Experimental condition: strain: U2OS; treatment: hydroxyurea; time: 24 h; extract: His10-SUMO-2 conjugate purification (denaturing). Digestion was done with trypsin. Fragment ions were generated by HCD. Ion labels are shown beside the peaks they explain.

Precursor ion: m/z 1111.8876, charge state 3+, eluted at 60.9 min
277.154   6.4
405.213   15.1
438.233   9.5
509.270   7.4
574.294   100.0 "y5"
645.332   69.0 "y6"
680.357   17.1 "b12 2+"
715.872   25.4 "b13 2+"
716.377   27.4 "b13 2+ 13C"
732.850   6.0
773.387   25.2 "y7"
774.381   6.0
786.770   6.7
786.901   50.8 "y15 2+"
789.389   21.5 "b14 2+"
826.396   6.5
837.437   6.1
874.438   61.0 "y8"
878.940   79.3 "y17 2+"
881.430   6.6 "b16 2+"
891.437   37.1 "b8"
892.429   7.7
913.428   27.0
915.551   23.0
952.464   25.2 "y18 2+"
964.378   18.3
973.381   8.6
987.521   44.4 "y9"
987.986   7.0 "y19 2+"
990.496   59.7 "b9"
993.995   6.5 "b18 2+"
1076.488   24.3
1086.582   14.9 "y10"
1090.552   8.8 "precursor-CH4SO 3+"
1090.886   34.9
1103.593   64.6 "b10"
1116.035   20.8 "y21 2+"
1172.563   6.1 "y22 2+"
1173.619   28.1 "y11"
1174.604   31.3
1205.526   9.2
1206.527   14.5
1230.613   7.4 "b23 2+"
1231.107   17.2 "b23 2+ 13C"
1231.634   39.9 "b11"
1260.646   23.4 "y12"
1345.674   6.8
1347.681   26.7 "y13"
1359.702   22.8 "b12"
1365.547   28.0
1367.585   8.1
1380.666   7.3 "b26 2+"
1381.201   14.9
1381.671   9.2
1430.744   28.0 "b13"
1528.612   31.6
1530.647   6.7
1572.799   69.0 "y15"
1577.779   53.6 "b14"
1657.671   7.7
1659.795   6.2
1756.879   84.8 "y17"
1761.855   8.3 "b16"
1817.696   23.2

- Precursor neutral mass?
  3332.641 Da, i.e. (m/z − 1.00728) × 3.

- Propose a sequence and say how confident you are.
  LPNHDTNVVIQQAM(ox)PSPQSSSVITQAPSTNR - firm